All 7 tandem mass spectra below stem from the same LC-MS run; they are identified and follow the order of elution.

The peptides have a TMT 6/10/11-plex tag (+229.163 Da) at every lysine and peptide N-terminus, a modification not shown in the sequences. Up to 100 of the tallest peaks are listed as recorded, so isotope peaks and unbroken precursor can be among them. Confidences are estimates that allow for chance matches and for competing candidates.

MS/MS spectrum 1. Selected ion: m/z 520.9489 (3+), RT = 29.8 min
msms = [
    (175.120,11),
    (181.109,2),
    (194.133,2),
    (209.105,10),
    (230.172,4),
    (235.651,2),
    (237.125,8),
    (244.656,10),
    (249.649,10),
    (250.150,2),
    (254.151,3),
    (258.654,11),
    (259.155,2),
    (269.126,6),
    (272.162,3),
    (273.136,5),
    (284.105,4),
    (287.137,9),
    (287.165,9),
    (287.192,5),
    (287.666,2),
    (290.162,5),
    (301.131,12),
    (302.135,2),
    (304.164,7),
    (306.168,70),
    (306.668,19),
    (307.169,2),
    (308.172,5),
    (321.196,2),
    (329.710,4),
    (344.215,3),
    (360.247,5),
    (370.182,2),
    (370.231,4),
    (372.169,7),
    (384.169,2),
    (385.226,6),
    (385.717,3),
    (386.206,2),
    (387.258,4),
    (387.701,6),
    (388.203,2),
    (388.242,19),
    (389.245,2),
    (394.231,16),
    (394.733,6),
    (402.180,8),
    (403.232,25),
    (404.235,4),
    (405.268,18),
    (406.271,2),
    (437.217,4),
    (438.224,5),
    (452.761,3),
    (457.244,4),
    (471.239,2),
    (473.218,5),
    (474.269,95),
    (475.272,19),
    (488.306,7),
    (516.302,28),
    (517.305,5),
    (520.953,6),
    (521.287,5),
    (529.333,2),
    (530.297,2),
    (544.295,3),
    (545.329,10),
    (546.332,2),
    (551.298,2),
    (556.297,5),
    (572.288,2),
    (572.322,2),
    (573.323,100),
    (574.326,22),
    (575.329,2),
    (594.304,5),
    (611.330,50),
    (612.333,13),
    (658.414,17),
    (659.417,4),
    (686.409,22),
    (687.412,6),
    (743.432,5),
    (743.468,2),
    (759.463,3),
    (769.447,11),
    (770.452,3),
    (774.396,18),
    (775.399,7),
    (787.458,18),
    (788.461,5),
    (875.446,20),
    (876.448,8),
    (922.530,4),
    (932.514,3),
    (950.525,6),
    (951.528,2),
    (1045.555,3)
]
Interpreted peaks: 175.12 -> y(1); 181.11 -> internal HA-CO; 209.11 -> internal HA; 230.17 -> tag ion; 254.15 -> internal GIT-H2O; 272.16 -> internal GIT; 273.14 -> internal YH-CO; 287.14 -> y(2)-NH3; 287.19 -> b(1); 301.13 -> internal YH; 302.14 -> internal YH 13C; 304.16 -> y(2); 306.17 -> y(5)^2; 306.67 -> y(5)^2 13C; 307.17 -> y(5)^2 13C2; 308.17 -> internal HAV; 360.25 -> a(2); 370.23 -> b(2)-H2O; 372.17 -> internal YHA; 384.17 -> internal TYH-H2O; 385.23 -> y(3)-H2O; 386.21 -> y(3)-NH3; 387.70 -> y(6)^2; 388.20 -> y(6)^2 13C; 388.24 -> b(2); 389.25 -> b(2) 13C; 402.18 -> internal TYH; 403.23 -> y(3); 404.24 -> y(3) 13C; 437.22 -> internal HAVE; 438.22 -> y(7)^2; 457.24 -> y(4)-NH3; 471.24 -> internal YHAV; 473.22 -> internal TYHA; 474.27 -> y(4); 475.27 -> y(4) 13C; 488.31 -> a(3); 516.30 -> b(3); 517.31 -> b(3) 13C; 520.95 -> precursor^3; 521.29 -> precursor^3 13C; 544.30 -> b(8)^2; 545.33 -> a(4); 546.33 -> a(4) 13C; 556.30 -> b(4)-NH3; 573.32 -> b(4); 574.33 -> b(4) 13C; 575.33 -> b(4) 13C2; 594.30 -> y(5)-NH3; 611.33 -> y(5); 612.33 -> y(5) 13C; 658.41 -> a(5); 659.42 -> a(5) 13C; 686.41 -> b(5); 687.41 -> b(5) 13C; 759.46 -> a(6); 769.45 -> b(6)-H2O; 770.45 -> b(6)-H2O 13C; 774.40 -> y(6); 775.40 -> y(6) 13C; 787.46 -> b(6); 788.46 -> b(6) 13C; 875.45 -> y(7); 876.45 -> y(7) 13C; 922.53 -> a(7); 932.51 -> b(7)-H2O; 950.53 -> b(7); 951.53 -> b(7) 13C; 1045.56 -> y(9)
Leading candidate: GTQGITYHAVER (almost certain)
Calculated mass: 1559.8259 Da | Matched intensity: 84% | Cleavages seen: 11 of 11 | Protein's organism: Drosophila melanogaster

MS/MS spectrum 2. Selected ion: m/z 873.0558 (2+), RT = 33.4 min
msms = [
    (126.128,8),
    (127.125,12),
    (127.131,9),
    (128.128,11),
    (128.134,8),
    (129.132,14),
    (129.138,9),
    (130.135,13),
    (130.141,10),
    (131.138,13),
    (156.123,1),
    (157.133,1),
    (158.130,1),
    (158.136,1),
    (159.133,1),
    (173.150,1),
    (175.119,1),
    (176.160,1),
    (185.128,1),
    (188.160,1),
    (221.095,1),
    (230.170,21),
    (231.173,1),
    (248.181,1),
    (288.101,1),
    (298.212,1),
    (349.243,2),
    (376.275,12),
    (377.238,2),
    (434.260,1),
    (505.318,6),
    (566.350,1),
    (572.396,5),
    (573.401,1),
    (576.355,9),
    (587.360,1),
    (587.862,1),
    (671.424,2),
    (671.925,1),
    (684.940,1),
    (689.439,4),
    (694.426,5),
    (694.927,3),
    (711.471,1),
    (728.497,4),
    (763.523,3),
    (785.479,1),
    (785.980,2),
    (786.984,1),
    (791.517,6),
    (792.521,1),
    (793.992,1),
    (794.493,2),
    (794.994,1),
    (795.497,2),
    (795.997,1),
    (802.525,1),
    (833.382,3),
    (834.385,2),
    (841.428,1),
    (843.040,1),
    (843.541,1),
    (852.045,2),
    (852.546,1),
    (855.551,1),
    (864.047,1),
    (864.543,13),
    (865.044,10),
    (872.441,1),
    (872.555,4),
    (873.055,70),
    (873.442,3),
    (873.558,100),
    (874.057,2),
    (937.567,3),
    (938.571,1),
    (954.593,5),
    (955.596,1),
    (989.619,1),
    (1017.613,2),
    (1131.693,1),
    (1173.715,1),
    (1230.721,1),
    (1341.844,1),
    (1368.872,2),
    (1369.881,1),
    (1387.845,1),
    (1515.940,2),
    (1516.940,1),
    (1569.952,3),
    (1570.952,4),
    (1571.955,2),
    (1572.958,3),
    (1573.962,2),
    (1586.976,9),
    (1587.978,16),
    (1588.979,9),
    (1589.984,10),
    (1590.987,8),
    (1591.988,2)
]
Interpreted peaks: 126.13 -> tag reporter; 127.13 -> tag reporter; 127.13 -> tag reporter; 128.13 -> tag reporter; 128.13 -> tag reporter; 129.13 -> tag reporter; 129.14 -> tag reporter; 130.14 -> tag reporter; 130.14 -> tag reporter; 131.14 -> tag reporter; 230.17 -> tag ion; 231.17 -> tag ion 13C; 349.24 -> a(1); 376.28 -> y(1); 377.24 -> b(1); 434.26 -> b(2); 572.40 -> y(3); 573.40 -> y(3) 13C; 587.36 -> b(6)^2; 587.86 -> b(6)^2 13C; 684.94 -> y(8)^2; 711.47 -> y(4)-NH3; 728.50 -> y(4); 763.52 -> a(3); 791.52 -> b(3); 792.52 -> b(3) 13C; 864.05 -> precursor-H2O^2; 864.54 -> precursor-NH3^2; 865.04 -> precursor-NH3^2 13C; 873.06 -> precursor^2; 873.56 -> precursor^2 13C; 874.06 -> precursor^2 13C2; 937.57 -> y(6)-NH3; 938.57 -> y(6)-NH3 13C; 954.59 -> y(6); 955.60 -> y(6) 13C; 989.62 -> a(5); 1017.61 -> b(5); 1173.72 -> b(6); 1368.87 -> y(8); 1369.88 -> y(8) 13C
Leading candidate: FGKPERPVK (almost certain)
Calculated mass: 1744.0968 Da | Matched intensity: 71% | Cleavages seen: 6 of 8 | Protein's organism: Drosophila melanogaster

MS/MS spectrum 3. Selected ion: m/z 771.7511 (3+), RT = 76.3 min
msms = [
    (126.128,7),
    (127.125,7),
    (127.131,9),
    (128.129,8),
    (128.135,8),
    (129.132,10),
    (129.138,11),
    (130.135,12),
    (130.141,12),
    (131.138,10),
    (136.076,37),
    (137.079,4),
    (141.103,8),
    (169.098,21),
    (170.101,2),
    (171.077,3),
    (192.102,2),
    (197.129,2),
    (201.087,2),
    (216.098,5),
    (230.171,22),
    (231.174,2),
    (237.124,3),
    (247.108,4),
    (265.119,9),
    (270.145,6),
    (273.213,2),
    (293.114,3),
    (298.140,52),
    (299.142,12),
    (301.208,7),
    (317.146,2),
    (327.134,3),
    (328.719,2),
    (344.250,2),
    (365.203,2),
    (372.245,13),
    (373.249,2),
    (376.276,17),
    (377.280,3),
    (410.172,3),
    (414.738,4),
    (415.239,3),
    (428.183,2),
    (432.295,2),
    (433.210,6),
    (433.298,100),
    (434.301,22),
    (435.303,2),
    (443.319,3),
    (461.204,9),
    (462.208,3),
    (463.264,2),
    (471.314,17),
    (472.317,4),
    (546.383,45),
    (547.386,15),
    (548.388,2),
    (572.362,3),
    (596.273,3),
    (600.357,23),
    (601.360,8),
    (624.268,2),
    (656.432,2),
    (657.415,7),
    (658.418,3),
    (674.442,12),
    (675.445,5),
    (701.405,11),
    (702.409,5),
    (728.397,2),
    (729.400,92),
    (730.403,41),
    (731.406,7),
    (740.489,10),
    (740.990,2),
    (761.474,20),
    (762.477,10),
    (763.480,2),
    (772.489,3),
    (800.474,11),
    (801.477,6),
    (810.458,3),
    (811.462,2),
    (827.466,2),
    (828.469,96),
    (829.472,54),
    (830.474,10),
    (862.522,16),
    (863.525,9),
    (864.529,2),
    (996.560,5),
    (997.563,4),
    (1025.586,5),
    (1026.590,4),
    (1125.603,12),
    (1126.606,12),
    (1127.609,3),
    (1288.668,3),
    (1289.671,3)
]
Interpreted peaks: 126.13 -> tag reporter; 127.13 -> tag reporter; 127.13 -> tag reporter; 128.13 -> tag reporter; 128.14 -> tag reporter; 129.13 -> tag reporter; 129.14 -> tag reporter; 130.14 -> tag reporter; 130.14 -> tag reporter; 131.14 -> tag reporter; 136.08 -> immonium Y; 137.08 -> immonium Y 13C; 141.10 -> internal PA-CO; 169.10 -> internal PA; 170.10 -> internal PA 13C; 197.13 -> internal VP; 201.09 -> internal AE; 216.10 -> internal SQ; 230.17 -> tag ion; 231.17 -> tag ion 13C; 237.12 -> internal YT-CO; 247.11 -> internal YT-H2O; 265.12 -> internal YT; 273.21 -> a(1); 293.11 -> internal EY; 298.14 -> internal PAE; 299.14 -> internal YY-CO; 301.21 -> b(1); 317.15 -> internal TSQ; 327.13 -> internal YY; 344.25 -> a(2); 372.25 -> b(2); 373.25 -> b(2) 13C; 376.28 -> y(1); 377.28 -> y(1) 13C; 410.17 -> internal YYT-H2O; 428.18 -> internal YYT; 433.30 -> y(2); 434.30 -> y(2) 13C; 435.30 -> y(2) 13C2; 443.32 -> a(3); 461.20 -> internal PAEY; 462.21 -> internal PAEY 13C; 471.31 -> b(3); 472.32 -> b(3) 13C; 546.38 -> y(3); 547.39 -> y(3) 13C; 548.39 -> y(3) 13C2; 572.36 -> a(4); 600.36 -> b(4); 601.36 -> b(4) 13C; 624.27 -> internal PAEYY; 656.43 -> y(4)-H2O; 657.42 -> y(4)-NH3; 658.42 -> y(4)-NH3 13C; 674.44 -> y(4); 675.45 -> y(4) 13C; 701.41 -> a(5); 702.41 -> a(5) 13C; 729.40 -> b(5); 730.40 -> b(5) 13C; 731.41 -> b(5) 13C2; 761.47 -> y(5); 762.48 -> y(5) 13C; 763.48 -> y(5) 13C2; 800.47 -> a(6); 801.48 -> a(6) 13C; 810.46 -> b(6)-H2O; 811.46 -> b(6)-H2O 13C; 828.47 -> b(6); 829.47 -> b(6) 13C; 830.47 -> b(6) 13C2; 862.52 -> y(6); 863.53 -> y(6) 13C; 864.53 -> y(6) 13C2; 996.56 -> b(8); 997.56 -> b(8) 13C; 1025.59 -> y(7); 1026.59 -> y(7) 13C; 1125.60 -> b(9); 1126.61 -> b(9) 13C; 1127.61 -> b(9) 13C2; 1288.67 -> b(10); 1289.67 -> b(10) 13C
Leading candidate: AAVEEVPAEYYTSQLGK (almost certain)
Calculated mass: 2312.2306 Da | Matched intensity: 95% | Cleavages seen: 15 of 16

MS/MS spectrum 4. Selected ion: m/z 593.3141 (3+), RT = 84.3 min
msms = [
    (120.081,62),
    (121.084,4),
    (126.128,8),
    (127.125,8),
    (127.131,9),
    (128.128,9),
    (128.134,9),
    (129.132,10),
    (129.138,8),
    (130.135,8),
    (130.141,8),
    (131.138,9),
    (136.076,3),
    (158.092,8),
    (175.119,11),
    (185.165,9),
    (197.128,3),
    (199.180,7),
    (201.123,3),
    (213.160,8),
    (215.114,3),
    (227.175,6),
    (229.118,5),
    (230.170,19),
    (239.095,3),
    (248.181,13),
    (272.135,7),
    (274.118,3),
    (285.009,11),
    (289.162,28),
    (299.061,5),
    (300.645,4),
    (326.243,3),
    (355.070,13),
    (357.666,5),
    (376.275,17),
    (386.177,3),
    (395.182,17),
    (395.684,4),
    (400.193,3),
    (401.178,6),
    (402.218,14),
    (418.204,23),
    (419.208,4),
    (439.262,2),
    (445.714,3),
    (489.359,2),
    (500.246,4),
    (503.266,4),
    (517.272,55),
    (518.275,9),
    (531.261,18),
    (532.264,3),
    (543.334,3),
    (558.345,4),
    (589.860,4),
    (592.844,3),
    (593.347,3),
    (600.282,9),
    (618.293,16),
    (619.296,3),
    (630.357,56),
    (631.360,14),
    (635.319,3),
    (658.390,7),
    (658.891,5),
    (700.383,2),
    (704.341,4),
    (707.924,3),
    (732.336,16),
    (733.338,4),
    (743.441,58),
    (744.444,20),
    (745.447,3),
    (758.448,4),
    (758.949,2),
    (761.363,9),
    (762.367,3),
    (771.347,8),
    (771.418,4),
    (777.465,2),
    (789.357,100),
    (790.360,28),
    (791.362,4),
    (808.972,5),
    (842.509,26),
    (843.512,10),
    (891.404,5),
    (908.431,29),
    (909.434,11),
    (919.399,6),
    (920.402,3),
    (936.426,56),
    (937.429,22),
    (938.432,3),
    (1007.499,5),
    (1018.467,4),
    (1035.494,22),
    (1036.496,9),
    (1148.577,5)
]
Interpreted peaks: 120.08 -> immonium F; 121.08 -> immonium F 13C; 126.13 -> tag reporter; 127.13 -> tag reporter; 127.13 -> tag reporter; 128.13 -> tag reporter; 128.13 -> tag reporter; 129.13 -> tag reporter; 129.14 -> tag reporter; 130.14 -> tag reporter; 130.14 -> tag reporter; 131.14 -> tag reporter; 158.09 -> y(1)-NH3; 175.12 -> y(1); 185.17 -> internal VL-CO; 199.18 -> internal LL-CO; 201.12 -> internal VE-CO; 213.16 -> internal VL; 215.11 -> y(2)-NH3; 227.18 -> internal LL; 229.12 -> internal VE; 230.17 -> tag ion; 272.14 -> y(3)-NH3; 289.16 -> y(3); 326.24 -> internal VLL; 400.19 -> y(4)-H2O; 401.18 -> y(4)-NH3; 402.22 -> b(2); 418.20 -> y(4); 419.21 -> y(4) 13C; 500.25 -> y(5)-NH3; 503.27 -> a(3); 517.27 -> y(5); 518.28 -> y(5) 13C; 531.26 -> b(3); 532.26 -> b(3) 13C; 600.28 -> b(4)-H2O; 618.29 -> b(4); 619.30 -> b(4) 13C; 630.36 -> y(6); 631.36 -> y(6) 13C; 704.34 -> a(5); 732.34 -> b(5); 733.34 -> b(5) 13C; 743.44 -> y(7); 744.44 -> y(7) 13C; 745.45 -> y(7) 13C2; 761.36 -> a(6); 762.37 -> a(6) 13C; 771.35 -> b(6)-H2O; 789.36 -> b(6); 790.36 -> b(6) 13C; 791.36 -> b(6) 13C2; 842.51 -> y(8); 843.51 -> y(8) 13C; 908.43 -> a(7); 909.43 -> a(7) 13C; 919.40 -> b(7)-NH3; 920.40 -> b(7)-NH3 13C; 936.43 -> b(7); 937.43 -> b(7) 13C; 938.43 -> b(7) 13C2; 1007.50 -> a(8); 1018.47 -> b(8)-NH3; 1035.49 -> b(8); 1036.50 -> b(8) 13C; 1148.58 -> b(9)
Leading candidate: GDESNGFVLLVEGGR (almost certain)
Calculated mass: 1776.9209 Da | Matched intensity: 85% | Cleavages seen: 12 of 14 | Protein's organism: Drosophila melanogaster

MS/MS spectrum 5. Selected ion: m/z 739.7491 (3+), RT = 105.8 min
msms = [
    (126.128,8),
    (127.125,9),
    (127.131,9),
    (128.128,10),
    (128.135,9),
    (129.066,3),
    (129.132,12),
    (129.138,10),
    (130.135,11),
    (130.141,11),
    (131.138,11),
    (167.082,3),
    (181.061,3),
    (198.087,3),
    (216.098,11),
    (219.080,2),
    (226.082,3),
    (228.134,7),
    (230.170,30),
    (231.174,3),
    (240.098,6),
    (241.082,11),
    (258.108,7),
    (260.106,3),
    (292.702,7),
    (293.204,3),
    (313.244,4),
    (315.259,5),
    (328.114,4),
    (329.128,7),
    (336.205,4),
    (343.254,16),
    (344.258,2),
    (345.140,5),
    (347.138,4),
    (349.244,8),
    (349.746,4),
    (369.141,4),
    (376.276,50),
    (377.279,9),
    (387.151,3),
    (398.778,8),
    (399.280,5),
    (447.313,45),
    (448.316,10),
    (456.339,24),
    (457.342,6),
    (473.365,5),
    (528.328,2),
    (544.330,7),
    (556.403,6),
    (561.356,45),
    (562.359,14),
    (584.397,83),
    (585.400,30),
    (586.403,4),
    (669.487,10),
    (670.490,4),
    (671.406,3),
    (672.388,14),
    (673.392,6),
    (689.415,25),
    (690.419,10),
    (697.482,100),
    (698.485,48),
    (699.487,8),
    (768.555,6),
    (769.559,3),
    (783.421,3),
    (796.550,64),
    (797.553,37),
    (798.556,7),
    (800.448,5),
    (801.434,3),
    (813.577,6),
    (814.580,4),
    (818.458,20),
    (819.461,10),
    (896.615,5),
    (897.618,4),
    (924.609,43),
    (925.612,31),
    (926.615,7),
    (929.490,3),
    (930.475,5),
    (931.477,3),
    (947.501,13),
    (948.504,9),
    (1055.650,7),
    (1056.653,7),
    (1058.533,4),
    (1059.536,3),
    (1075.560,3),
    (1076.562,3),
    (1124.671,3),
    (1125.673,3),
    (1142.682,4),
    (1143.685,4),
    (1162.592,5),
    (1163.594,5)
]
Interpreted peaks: 126.13 -> tag reporter; 127.13 -> tag reporter; 127.13 -> tag reporter; 128.13 -> tag reporter; 128.14 -> tag reporter; 129.13 -> tag reporter; 129.14 -> tag reporter; 130.14 -> tag reporter; 130.14 -> tag reporter; 131.14 -> tag reporter; 198.09 -> internal SQ-H2O; 216.10 -> internal SQ; 219.08 -> internal MS; 228.13 -> internal VQ; 230.17 -> tag ion; 231.17 -> tag ion 13C; 240.10 -> internal QE-H2O; 258.11 -> internal QE; 260.11 -> internal QM; 315.26 -> a(1); 329.13 -> internal QMS-H2O; 343.25 -> b(1); 344.26 -> b(1) 13C; 345.14 -> internal SQE; 347.14 -> internal QMS; 369.14 -> internal QEE-H2O; 376.28 -> y(1); 377.28 -> y(1) 13C; 387.15 -> internal QEE; 447.31 -> y(2); 448.32 -> y(2) 13C; 456.34 -> b(2); 457.34 -> b(2) 13C; 544.33 -> y(3)-NH3; 556.40 -> a(3); 561.36 -> y(3); 562.36 -> y(3) 13C; 584.40 -> b(3); 585.40 -> b(3) 13C; 586.40 -> b(3) 13C2; 669.49 -> a(4); 670.49 -> a(4) 13C; 671.41 -> y(4)-H2O; 672.39 -> y(4)-NH3; 673.39 -> y(4)-NH3 13C; 689.42 -> y(4); 690.42 -> y(4) 13C; 697.48 -> b(4); 698.49 -> b(4) 13C; 699.49 -> b(4) 13C2; 768.56 -> a(5); 769.56 -> a(5) 13C; 796.55 -> b(5); 797.55 -> b(5) 13C; 798.56 -> b(5) 13C2; 800.45 -> y(5)-H2O; 801.43 -> y(5)-NH3; 818.46 -> y(5); 819.46 -> y(5) 13C; 896.62 -> a(6); 897.62 -> a(6) 13C; 924.61 -> b(6); 925.61 -> b(6) 13C; 926.62 -> b(6) 13C2; 929.49 -> y(6)-H2O; 930.48 -> y(6)-NH3; 931.48 -> y(6)-NH3 13C; 947.50 -> y(6); 948.50 -> y(6) 13C; 1055.65 -> b(7); 1056.65 -> b(7) 13C; 1058.53 -> y(7)-NH3; 1059.54 -> y(7)-NH3 13C; 1075.56 -> y(7); 1076.56 -> y(7) 13C; 1124.67 -> b(8)-H2O; 1125.67 -> b(8)-H2O 13C; 1142.68 -> b(8); 1143.69 -> b(8) 13C; 1162.59 -> y(8); 1163.59 -> y(8) 13C
Leading candidate: LLQLVQMSQEEQNAK (almost certain)
Calculated mass: 2216.2240 Da | Matched intensity: 93% | Cleavages seen: 14 of 14 | Protein's organism: Drosophila melanogaster

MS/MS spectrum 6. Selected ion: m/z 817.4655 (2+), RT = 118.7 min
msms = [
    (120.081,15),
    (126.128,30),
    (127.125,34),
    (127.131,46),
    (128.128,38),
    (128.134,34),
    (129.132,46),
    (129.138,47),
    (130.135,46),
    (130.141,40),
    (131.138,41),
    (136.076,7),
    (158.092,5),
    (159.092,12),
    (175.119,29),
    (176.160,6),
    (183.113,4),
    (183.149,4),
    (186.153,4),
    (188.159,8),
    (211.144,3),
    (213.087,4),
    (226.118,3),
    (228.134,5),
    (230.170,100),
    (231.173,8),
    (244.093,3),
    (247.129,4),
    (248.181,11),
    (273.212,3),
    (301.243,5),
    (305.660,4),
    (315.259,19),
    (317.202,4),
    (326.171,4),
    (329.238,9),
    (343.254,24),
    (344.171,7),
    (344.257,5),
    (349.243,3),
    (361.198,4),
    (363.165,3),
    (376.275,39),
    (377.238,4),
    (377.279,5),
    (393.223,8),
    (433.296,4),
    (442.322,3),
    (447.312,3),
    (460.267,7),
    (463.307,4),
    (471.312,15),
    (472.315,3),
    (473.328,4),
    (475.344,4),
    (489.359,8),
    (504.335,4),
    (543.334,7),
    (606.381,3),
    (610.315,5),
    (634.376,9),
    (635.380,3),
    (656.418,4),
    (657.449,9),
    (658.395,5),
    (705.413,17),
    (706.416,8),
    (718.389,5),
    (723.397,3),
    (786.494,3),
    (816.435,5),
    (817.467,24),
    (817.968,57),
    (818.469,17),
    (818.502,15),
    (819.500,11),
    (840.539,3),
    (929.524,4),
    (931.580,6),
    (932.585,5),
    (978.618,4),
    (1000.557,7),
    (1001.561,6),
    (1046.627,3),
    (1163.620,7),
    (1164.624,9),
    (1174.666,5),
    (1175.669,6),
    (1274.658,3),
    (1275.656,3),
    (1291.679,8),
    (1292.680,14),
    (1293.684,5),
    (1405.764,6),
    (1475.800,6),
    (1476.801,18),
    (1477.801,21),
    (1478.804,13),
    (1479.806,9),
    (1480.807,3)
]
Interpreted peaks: 126.13 -> tag reporter; 127.13 -> tag reporter; 127.13 -> tag reporter; 128.13 -> tag reporter; 128.13 -> tag reporter; 129.13 -> tag reporter; 129.14 -> tag reporter; 130.14 -> tag reporter; 130.14 -> tag reporter; 131.14 -> tag reporter; 136.08 -> immonium Y; 158.09 -> y(1)-NH3; 159.09 -> immonium W; 175.12 -> y(1); 230.17 -> tag ion; 231.17 -> tag ion 13C; 315.26 -> a(1); 343.25 -> b(1); 344.17 -> y(2)-NH3; 344.26 -> b(1) 13C; 361.20 -> y(2); 363.17 -> internal QYA; 460.27 -> y(3); 471.31 -> b(2); 472.32 -> b(2) 13C; 606.38 -> a(3); 634.38 -> b(3); 635.38 -> b(3) 13C; 705.41 -> b(4); 706.42 -> b(4) 13C; 817.47 -> precursor^2; 929.52 -> y(7); 931.58 -> b(6); 932.59 -> b(6) 13C; 1000.56 -> y(8); 1001.56 -> y(8) 13C; 1163.62 -> y(9); 1164.62 -> y(9) 13C; 1174.67 -> b(8); 1175.67 -> b(8) 13C; 1274.66 -> y(10)-NH3; 1275.66 -> y(10)-NH3 13C; 1291.68 -> y(10)
Leading candidate: IQYAILNEVWR (almost certain)
Calculated mass: 1632.9191 Da | Matched intensity: 64% | Cleavages seen: 8 of 10 | Protein's organism: Drosophila melanogaster

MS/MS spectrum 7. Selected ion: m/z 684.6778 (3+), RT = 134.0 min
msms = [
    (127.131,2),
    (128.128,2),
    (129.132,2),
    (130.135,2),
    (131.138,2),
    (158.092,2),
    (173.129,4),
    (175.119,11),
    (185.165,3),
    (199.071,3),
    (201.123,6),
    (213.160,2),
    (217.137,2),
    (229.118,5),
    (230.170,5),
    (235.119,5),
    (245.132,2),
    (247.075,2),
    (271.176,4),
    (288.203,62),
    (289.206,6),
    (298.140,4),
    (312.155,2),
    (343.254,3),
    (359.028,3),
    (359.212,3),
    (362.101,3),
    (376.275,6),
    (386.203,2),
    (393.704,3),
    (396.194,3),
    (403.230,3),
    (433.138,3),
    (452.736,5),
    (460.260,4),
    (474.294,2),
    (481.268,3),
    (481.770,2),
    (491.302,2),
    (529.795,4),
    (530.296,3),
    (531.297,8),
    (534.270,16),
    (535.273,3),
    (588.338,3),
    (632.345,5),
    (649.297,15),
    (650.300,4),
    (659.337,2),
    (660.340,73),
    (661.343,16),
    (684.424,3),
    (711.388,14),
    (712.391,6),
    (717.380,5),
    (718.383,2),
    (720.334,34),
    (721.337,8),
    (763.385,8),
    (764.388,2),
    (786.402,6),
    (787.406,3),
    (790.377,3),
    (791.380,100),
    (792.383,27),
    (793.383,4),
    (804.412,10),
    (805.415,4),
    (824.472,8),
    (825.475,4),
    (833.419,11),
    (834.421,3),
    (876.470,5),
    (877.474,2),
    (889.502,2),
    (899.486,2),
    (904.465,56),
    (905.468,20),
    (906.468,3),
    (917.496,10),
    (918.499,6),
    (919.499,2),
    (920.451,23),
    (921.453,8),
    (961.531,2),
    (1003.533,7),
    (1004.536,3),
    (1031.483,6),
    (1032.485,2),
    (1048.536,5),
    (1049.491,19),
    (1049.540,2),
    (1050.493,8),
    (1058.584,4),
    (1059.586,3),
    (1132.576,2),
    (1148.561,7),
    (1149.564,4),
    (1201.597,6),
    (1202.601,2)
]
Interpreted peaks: 127.13 -> tag reporter; 128.13 -> tag reporter; 129.13 -> tag reporter; 130.14 -> tag reporter; 131.14 -> tag reporter; 158.09 -> y(1)-NH3; 173.13 -> internal SL-CO; 175.12 -> y(1); 185.17 -> internal LV-CO; 201.12 -> internal SL; 213.16 -> internal LV; 217.14 -> internal ML-CO; 229.12 -> internal VE; 230.17 -> tag ion; 245.13 -> internal ML; 247.08 -> internal DM; 271.18 -> y(2)-NH3; 288.20 -> y(2); 289.21 -> y(2) 13C; 359.21 -> b(1); 362.10 -> internal DMD; 386.20 -> y(3)-NH3; 403.23 -> y(3); 433.14 -> internal ADMD; 460.26 -> b(2); 531.30 -> b(3); 534.27 -> y(4); 535.27 -> y(4) 13C; 632.35 -> a(4); 649.30 -> y(5); 650.30 -> y(5) 13C; 660.34 -> b(4); 661.34 -> b(4) 13C; 720.33 -> y(6); 721.34 -> y(6) 13C; 763.39 -> a(5); 764.39 -> a(5) 13C; 791.38 -> b(5); 792.38 -> b(5) 13C; 793.38 -> b(5) 13C2; 833.42 -> y(7); 834.42 -> y(7) 13C; 876.47 -> a(6); 877.47 -> a(6) 13C; 904.47 -> b(6); 905.47 -> b(6) 13C; 906.47 -> b(6) 13C2; 920.45 -> y(8); 921.45 -> y(8) 13C; 1003.53 -> b(7); 1004.54 -> b(7) 13C; 1031.48 -> y(9)-H2O; 1032.49 -> y(9)-H2O 13C; 1049.49 -> y(9); 1050.49 -> y(9) 13C; 1132.58 -> b(8); 1148.56 -> y(10); 1149.56 -> y(10) 13C; 1201.60 -> b(9)-H2O; 1202.60 -> b(9)-H2O 13C
Leading candidate: ETAEMLVESLADMDIR (almost certain)
Calculated mass: 2051.0118 Da | Matched intensity: 80% | Cleavages seen: 15 of 15 | Protein's organism: Drosophila melanogaster

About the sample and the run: The sample was prepared from Drosophila melanogaster. Recorded for this sample: run type: fraction series; strain: w1118; material: thorax (skeletal muscle), male; mixed conditions: age 1 week and 8 weeks; fraction: 11. Proteolysis: trypsin. Run on Orbitrap Fusion, fragmented with HCD.